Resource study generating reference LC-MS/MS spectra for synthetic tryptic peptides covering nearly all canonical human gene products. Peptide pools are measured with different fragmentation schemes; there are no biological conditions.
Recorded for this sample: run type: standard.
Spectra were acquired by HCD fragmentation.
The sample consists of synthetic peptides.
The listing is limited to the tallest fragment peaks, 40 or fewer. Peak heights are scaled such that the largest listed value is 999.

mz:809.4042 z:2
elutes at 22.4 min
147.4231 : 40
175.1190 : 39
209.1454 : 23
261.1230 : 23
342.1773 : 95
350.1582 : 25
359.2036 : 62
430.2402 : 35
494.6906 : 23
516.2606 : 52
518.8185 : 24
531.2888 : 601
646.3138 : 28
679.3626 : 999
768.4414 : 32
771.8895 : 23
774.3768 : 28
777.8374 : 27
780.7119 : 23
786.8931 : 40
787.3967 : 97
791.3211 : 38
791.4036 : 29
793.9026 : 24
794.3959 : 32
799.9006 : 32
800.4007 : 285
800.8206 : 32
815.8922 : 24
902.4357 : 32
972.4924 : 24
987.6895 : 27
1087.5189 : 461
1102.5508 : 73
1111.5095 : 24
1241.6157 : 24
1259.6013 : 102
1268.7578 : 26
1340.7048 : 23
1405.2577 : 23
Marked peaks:
m/z 175.1190: y1 +R
m/z 359.2036: y3 +PS
m/z 430.2402: y4 +A
m/z 531.2888: y5 +T
m/z 646.3138: y6 +D
m/z 774.3768: y7 +Q
m/z 902.4357: y8 +Q
m/z 1102.5508: y10 +SL
m/z 679.3626: y12++ +VR
m/z 516.2606: b4
m/z 972.4924: b8
m/z 1087.5189: b9 +D
m/z 1259.6013: b11 +TA
m/z 342.1773: y3-NH3
m/z 800.4007: prec-H2O++
Top candidate: MEVRSLQQDTAPSR
Conf.: 99%
Elemental formula: C65H112N22O24S | Cleavages seen: 9 of 13 | Precursor neutral mass: 1616.794 Da | Residues the ladder does not order: M1-E2, V3-R4, S5-L6, P12-S13